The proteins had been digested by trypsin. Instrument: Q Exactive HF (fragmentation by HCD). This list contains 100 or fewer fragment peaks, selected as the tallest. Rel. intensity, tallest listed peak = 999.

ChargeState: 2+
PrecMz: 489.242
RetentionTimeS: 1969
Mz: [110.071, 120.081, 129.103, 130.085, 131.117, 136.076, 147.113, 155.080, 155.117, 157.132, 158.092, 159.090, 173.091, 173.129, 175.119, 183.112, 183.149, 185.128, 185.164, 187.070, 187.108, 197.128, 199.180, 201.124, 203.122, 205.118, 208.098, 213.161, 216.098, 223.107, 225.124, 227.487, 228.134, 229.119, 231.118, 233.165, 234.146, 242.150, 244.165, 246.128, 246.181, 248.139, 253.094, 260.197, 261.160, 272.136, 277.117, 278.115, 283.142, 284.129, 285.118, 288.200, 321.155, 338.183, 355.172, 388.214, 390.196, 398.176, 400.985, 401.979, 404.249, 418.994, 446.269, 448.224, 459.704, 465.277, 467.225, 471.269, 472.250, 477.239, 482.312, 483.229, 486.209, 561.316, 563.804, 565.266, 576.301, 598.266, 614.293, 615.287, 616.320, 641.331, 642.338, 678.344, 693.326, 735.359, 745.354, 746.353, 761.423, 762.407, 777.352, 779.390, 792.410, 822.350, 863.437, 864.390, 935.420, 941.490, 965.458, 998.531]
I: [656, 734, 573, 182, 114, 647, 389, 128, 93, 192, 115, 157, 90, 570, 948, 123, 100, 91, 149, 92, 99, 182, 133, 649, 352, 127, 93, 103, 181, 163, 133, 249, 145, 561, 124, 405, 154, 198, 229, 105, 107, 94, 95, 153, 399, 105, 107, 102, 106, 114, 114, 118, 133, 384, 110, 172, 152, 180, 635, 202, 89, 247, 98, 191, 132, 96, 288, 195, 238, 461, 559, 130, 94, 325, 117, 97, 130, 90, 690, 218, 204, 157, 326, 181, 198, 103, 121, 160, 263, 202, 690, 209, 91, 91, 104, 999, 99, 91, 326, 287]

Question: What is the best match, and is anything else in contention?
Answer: LSYFEYR (firm, 99%)

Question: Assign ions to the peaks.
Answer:
y1	175.119
y2	338.183
y3	467.225
y4	614.293
y5	777.352
y6	864.390
b2	201.124
y1-NH3	158.092
y2-NH3	321.155
b2-H2O	183.112
a2	173.129
imm(F)	120.081
imm(Y)	136.076

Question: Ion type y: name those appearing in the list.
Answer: y1, y2, y3, y4, y5 and y6.

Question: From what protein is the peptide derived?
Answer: Laminin subunit gamma-2 (LAMC2, A0AAA9ST58), residues 331 to 337.

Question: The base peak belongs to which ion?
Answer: For m/z 864.390, the assignment is y6: the last 6 residues (SYFEYR), charge 1+.